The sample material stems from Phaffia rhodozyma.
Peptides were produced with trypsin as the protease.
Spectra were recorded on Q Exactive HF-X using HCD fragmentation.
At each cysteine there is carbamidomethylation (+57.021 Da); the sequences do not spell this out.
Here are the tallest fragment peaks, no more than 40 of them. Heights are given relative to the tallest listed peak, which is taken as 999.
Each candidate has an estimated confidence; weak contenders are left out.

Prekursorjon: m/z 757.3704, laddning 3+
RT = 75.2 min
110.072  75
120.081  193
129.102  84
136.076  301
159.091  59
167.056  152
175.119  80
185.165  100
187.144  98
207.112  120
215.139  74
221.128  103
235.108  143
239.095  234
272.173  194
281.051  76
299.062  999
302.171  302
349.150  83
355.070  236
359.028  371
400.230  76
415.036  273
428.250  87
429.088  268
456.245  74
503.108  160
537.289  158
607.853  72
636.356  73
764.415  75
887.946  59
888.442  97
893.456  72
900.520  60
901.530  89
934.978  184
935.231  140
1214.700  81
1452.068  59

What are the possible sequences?
YANFSK(+114.04)EFYLEQVHQPR (prob. 0.99)

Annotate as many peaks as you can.
175.119 y(1), 272.173 y(2), 400.230 y(3), 537.289 y(4), 636.356 y(5), 764.415 y(6), 893.456 y(7), 887.946 y(13)^2, 235.108 b(2), 349.150 b(3), 207.112 a(2), 110.072 imm H, 120.081 imm F, 136.076 imm Y, 888.442 y(13)^2 isotope

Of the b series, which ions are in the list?
b2 and b3.

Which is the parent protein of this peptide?
Fatty acid-2 hydroxylase (A0A0F7SLC0), residues 133 to 149.

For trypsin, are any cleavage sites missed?
None were missed.

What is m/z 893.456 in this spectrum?
m/z 893.456, ion y(7), the last 7 residues (EQVHQPR), charge 1+.